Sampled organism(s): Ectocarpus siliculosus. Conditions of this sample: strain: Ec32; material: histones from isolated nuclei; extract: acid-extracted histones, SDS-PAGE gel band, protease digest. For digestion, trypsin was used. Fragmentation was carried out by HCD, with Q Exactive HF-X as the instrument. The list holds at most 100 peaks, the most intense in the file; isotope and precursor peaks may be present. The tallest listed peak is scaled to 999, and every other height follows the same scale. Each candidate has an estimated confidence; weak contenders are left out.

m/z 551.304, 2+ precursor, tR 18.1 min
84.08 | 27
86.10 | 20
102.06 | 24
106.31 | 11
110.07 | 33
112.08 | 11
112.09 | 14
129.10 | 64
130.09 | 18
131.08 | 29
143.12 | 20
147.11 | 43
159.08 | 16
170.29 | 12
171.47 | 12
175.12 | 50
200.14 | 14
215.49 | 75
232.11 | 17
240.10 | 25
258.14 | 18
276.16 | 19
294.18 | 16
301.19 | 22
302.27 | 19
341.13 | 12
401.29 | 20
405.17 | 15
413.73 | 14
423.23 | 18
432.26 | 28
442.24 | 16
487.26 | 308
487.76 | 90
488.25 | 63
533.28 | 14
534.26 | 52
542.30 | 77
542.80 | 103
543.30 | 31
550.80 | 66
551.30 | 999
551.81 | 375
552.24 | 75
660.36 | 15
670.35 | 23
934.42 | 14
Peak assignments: y1 +K at 147.11; y2 +E at 276.16; y3 +R at 432.26; y5 +ID at 660.36; b4 at 442.24; b6 +ID at 670.35; b7 2+ +R at 413.73; y1-H2O at 129.10; y1-NH3 at 130.09; y2-H2O at 258.14; a2 at 143.12; precursor-H2O 2+ at 542.30; precursor-NH3 2+ at 542.80; precursor 2+ at 551.30; immonium K-NH3 at 84.08; immonium L/I at 86.10; immonium E at 102.06; immonium R-NH3 at 112.09; precursor-NH3 2+ isotope at 543.30; precursor 2+ isotope at 551.81
What it could be:
1) AVRDIDREK (strong)
Modified residues: none; Molecular formula: C45H80N16O16; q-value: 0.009; Measured neutral mass: 1100.593 Da; Residues the ladder does not order: A1-D4, I5-D6